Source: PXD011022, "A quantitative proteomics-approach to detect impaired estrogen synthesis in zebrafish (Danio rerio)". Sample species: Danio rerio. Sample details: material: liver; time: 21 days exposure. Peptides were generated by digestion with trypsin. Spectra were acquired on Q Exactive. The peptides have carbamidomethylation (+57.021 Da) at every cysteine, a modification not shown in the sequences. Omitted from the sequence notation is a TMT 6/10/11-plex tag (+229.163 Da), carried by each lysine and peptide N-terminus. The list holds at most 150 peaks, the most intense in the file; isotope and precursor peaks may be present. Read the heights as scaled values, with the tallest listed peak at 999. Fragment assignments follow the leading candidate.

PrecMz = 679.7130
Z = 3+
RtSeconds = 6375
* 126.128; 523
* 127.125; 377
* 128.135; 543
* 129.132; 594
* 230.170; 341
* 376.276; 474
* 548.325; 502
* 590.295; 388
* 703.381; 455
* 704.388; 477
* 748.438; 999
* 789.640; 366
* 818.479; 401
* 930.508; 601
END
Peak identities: 376.276 y1, 548.325 y3, 748.438 y5, 590.295 b4, 703.381 b5, 930.508 b8, 230.170 tag ion, 126.128 reporter, 127.125 reporter, 128.135 reporter, 129.132 reporter
Leading candidate: SDASILGGM(+15.99)IVSIGDK
Reliability: good, 90%
Other possibilities: none
Mods: oxidation on M9 | Elemental formula: C82[13C]8H155N19[15N]2O29S | Calculated mass: 2036.1229 Da | Matched intensity: 82% | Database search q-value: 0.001 | Source protein: ATP synthase peripheral stalk subunit OSCP, mitochondrial (atp5po, Q6DRD1) | Neutral mass: 2036.117 Da | Residues the ladder does not order: S1-S4, L6-G8, M9-V11, S12-I13, G14-D15